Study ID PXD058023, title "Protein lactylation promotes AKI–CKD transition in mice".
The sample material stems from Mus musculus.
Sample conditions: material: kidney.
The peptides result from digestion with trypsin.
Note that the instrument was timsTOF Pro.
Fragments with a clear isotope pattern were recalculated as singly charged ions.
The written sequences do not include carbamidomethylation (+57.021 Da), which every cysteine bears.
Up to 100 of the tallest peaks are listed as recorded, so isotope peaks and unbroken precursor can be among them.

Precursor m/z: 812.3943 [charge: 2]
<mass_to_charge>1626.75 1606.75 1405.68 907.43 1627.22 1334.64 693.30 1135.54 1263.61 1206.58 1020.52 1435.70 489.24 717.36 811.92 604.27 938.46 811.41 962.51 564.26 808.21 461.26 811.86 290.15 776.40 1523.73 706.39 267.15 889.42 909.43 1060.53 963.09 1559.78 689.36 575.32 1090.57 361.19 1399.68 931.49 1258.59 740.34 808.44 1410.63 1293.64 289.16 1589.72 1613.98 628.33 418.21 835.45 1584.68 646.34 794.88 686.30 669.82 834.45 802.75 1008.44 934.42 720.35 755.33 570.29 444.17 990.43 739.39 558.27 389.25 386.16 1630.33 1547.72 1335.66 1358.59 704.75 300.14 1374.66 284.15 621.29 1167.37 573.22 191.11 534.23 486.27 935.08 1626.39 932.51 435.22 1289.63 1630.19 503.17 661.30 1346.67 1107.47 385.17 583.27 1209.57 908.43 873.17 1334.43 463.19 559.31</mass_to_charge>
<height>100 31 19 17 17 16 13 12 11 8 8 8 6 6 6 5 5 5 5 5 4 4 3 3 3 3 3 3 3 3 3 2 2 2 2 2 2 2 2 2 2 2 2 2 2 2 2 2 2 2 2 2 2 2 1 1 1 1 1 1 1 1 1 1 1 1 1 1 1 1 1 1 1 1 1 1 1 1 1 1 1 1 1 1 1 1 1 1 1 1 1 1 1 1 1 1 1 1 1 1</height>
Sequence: AFAAGADIK[hydroxyisobutyryl]EM[Oxidation]QNR
ID confidence: 90%
PTMs: hydroxyisobutyrylation on K9 and oxidation on M11
Monoisotopic mass: 1622.7723 Da
Precursor error: +1.1 ppm
Bond coverage: 10 of 13
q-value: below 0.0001
Measured neutral mass: 1622.774 Da
Fragment annotation:
289.16,y2
290.15,b3
361.19,b4
418.21,b5
489.24,b6
564.26,y4
604.27,b7
689.36,a8
693.30,y5
717.36,b8
889.42,y6-H2O
907.43,y6
908.43,y6 13C
931.49,b9
1020.52,y7
1060.53,b10
1135.54,y8
1206.58,y9
1263.61,y10
1334.64,y11
1405.68,y12